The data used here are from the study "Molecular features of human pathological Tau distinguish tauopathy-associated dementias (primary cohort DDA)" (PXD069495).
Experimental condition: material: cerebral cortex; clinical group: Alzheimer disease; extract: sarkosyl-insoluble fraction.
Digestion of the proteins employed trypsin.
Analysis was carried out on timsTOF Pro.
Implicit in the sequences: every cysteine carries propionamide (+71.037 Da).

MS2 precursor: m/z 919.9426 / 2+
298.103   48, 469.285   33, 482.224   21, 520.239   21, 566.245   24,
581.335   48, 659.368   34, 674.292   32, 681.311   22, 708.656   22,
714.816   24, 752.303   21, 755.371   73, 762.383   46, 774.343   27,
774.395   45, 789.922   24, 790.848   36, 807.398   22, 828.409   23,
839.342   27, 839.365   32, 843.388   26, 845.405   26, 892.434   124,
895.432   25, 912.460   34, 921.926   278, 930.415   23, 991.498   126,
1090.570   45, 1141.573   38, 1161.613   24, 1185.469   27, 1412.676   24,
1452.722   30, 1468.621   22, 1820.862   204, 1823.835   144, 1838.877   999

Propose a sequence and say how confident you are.
* EGEAQYAVVHCTGYIK, 0.99

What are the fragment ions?
581.335 is y5; 755.371 is y6; 892.434 is y7; 991.498 is y8; 1090.570 is y9; 1161.613 is y10; 1452.722 is y12; 762.383 is y13^2+; 298.103 is b3-H2O; 930.415 is b9-NH3; 1838.877 is parent

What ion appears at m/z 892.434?
What appears at m/z 892.434 is y7, namely the last 7 residues (HCTGYIK), charge 1+.

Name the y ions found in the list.
y5, y6, y7, y8, y9, y10, y12 and y13.

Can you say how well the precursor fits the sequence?
Compared with the calculated m/z (919.9407), the error amounts to +2.0 ppm.

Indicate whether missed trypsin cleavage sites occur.
No, none.